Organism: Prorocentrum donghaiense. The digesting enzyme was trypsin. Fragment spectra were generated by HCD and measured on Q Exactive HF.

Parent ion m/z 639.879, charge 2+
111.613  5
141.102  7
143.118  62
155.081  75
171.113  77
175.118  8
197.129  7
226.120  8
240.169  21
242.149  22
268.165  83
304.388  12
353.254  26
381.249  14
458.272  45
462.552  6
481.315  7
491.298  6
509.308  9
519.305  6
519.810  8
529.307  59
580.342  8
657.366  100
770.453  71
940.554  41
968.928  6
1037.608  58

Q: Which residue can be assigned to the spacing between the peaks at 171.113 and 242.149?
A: The interval measures 71.036 and matches alanine (A), residue mass 71.037.

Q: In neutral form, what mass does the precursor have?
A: 1277.743 Da [(m/z − 1.00728) × 2].

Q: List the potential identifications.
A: GLAPGLIQAPVSR
Conf.: 99%
Other candidates: none

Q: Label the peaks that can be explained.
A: 143.118 = a2+, 155.081 = internal-PG, 171.113 = b2+, 175.118 = y1+, 197.129 = internal-PV, 226.120 = internal-APG, 242.149 = b3+, 268.165 = internal-PGL, 381.249 = internal-PGLI, 458.272 = y4+, 481.315 = a6+, 491.298 = b6-H2O+, 509.308 = b6+, 519.305 = y10++, 519.810 = y10++ M+1, 529.307 = y5+, 580.342 = internal-PGLIQA, 657.366 = y6+, 770.453 = y7+, 940.554 = y9+, 1037.608 = y10+

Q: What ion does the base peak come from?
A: That peak, m/z 657.366, is y6+: the last 6 residues (QAPVSR), charge 1+.